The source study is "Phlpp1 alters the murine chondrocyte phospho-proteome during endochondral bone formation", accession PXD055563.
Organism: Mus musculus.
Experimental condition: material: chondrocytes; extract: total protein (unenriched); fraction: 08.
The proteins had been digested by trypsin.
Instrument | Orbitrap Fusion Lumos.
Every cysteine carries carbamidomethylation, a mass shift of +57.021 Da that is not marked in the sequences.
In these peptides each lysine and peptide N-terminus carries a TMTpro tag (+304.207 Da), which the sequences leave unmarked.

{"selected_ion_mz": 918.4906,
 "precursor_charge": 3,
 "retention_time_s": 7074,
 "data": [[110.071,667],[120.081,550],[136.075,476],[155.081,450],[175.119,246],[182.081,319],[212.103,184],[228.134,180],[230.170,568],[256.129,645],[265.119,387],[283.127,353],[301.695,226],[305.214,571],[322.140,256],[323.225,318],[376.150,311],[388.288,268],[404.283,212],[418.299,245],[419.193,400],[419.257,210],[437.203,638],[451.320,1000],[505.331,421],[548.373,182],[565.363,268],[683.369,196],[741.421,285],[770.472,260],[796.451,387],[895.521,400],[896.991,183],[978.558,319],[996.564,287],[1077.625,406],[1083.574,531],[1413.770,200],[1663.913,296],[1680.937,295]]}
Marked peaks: 182.081 (y1 +Y), 283.127 (y2 +T), 437.203 (y4 +PG), 419.257 (b1 +N), 683.369 (b3 +YT), 796.451 (b4 +L), 895.521 (b5 +V), 996.564 (b6 +T), 1413.770 (b10), 1663.913 (b12 +LH), 265.119 (y2-18), 322.140 (y3-18), 419.193 (y4-18), 978.558 (b6-18), 1077.625 (b7-18), 155.081 (internal-PG), 228.134 (internal-NL), 256.129 (internal-PGT), 110.071 (imm. H), 120.081 (imm. F), 136.075 (imm. Y), 305.214 (cleaved tag)
First choice: NYTLVTVFGNLHQAQLGGVPGTY (90%)
Calculated mass: 2752.4509 Da
Precursor mass error: -0.3 ppm
Bond coverage: 10 of 22
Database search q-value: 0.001
Protein match: Nuclear pore complex protein Nup93 (Nup93, Q8BJ71)
Location: 268-290
Species: Mus musculus
Neutral mass: 2752.450 Da